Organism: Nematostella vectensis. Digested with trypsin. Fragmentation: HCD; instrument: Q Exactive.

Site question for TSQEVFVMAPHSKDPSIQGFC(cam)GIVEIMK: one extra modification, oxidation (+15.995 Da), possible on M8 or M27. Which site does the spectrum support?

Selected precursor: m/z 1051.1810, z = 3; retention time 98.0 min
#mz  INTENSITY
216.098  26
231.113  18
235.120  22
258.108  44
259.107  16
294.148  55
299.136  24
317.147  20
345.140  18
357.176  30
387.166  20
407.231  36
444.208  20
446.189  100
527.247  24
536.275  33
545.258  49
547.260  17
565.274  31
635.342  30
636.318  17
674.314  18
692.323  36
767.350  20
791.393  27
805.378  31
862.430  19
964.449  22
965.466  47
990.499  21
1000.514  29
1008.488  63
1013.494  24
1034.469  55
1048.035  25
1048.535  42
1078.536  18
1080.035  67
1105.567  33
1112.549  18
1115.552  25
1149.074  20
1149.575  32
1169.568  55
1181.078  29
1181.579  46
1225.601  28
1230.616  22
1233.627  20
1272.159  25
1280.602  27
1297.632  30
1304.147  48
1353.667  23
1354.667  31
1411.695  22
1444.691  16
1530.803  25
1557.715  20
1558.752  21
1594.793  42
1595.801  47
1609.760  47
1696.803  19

Site = M27; peptide = TSQEVFVMAPHSKDPSIQGFC(cam)GIVEIM(ox)K. Compatible with y2 at 294.148, y19(2+) at 1080.035 and y10 at 1169.568: M27. Not compatible: M8.

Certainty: 99%
Peak labels:
m/z 216.098: int SQ
m/z 235.120: int PH
m/z 258.108: int QE
m/z 294.148: y2
m/z 299.136: b3-H2O
m/z 317.147: b3
m/z 345.140: int SQE
m/z 357.176: int QEV
m/z 407.231: y3
m/z 444.208: int SQEV
m/z 446.189: b4
m/z 527.247: b5-H2O
m/z 536.275: y4
m/z 545.258: b5
m/z 565.274: int PHSKD
m/z 635.342: y5
m/z 674.314: b6-H2O
m/z 692.323: b6
m/z 791.393: b7
m/z 965.466: y8
m/z 1048.035: y19-CH4SO(2+)
m/z 1048.535: y19-CH4SO(2+) 13C
m/z 1080.035: y19(2+)
m/z 1105.567: y10-CH4SO
m/z 1112.549: y9
m/z 1115.552: y20(2+)
m/z 1149.074: y21-CH4SO(2+)
m/z 1149.575: y21-CH4SO(2+) 13C
m/z 1169.568: y10
m/z 1181.078: y21(2+)
m/z 1181.579: y21(2+) 13C
m/z 1230.616: y22(2+)
m/z 1233.627: y11-CH4SO
m/z 1280.602: y11-NH3
m/z 1297.632: y11
m/z 1304.147: y23(2+)
m/z 1353.667: y24(2+)
m/z 1530.803: y14-CH4SO
m/z 1557.715: b14
m/z 1594.793: y14
m/z 1595.801: y14 13C